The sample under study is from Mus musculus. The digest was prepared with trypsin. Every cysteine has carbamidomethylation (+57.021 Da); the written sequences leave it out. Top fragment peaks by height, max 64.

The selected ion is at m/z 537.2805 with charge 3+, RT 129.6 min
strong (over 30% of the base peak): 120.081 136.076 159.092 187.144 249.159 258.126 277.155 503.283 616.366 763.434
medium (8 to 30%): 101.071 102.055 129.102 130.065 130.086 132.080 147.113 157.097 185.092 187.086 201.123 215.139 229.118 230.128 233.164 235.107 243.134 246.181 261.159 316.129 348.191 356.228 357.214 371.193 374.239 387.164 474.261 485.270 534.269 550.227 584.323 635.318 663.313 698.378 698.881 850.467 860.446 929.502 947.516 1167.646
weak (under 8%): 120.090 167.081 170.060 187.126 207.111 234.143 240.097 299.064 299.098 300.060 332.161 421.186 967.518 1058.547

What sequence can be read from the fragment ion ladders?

Precursor m/z 537.2805 at 3+ works out to 1608.820 Da neutral mass.

The y ladder begins at 19.018 (water plus a proton) and is read from the C-terminus:
y1 147.113: +128.095 = K
y2 246.181: +99.068 = V
y3 374.239: +128.058 = Q
y4 503.283: +129.044 = E
y5 616.366: +113.083 = L/I
y6 763.434: +147.068 = F
y7 850.467: +87.033 = S
y8 947.516: +97.049 = P
MH+ - last y ion: 662.31 = a gap, left open

We read the b series from the N-terminus, starting from a proton (1.007):
b2 277.155: +276.148 = a gap that fits L/I + Y (order open)
b3 348.191: +71.036 = A
b4 534.269: +186.078 = W
b5 663.313: +129.044 = E

The steps fix {276.148}AWEPSFLEQVK, where a mass stands for residues that they leave open. L = Leu or Ile.

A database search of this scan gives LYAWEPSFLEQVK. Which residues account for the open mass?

- LY: calculated 276.147, observed 276.148
Its calculated mass is 1608.819 Da, and the precursor gives 1608.820.

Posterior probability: 0.99
Peaks accounted for:
- 101.071: Q immonium
- 102.055: E immonium
- 120.081: F immonium
- 129.102: y1-H2O
- 130.086: y1-NH3
- 136.076: Y immonium
- 147.113: y1
- 157.097: internal PS-CO
- 159.092: W immonium
- 167.081: internal PS-H2O
- 185.092: internal PS
- 207.111: internal YA-CO
- 215.139: internal LE-CO
- 233.164: internal FL-CO
- 235.107: internal YA
- 243.134: internal LE
- 246.181: y2
- 249.159: a2
- 261.159: internal FL
- 277.155: b2
- 316.129: internal WE
- 332.161: internal PSF
- 348.191: b3
- 356.228: y3-H2O
- 357.214: y3-NH3
- 371.193: internal LEQ
- 374.239: y3
- 387.164: internal AWE
- 421.186: internal YAW
- 474.261: y8^2
- 485.270: y4-H2O
- 503.283: y4
- 534.269: b4
- 550.227: internal YAWE
- 616.366: y5
- 635.318: a5
- 663.313: b5
- 763.434: y6
- 850.467: y7
- 929.502: y8-H2O
- 947.516: y8
- 1058.547: y9-H2O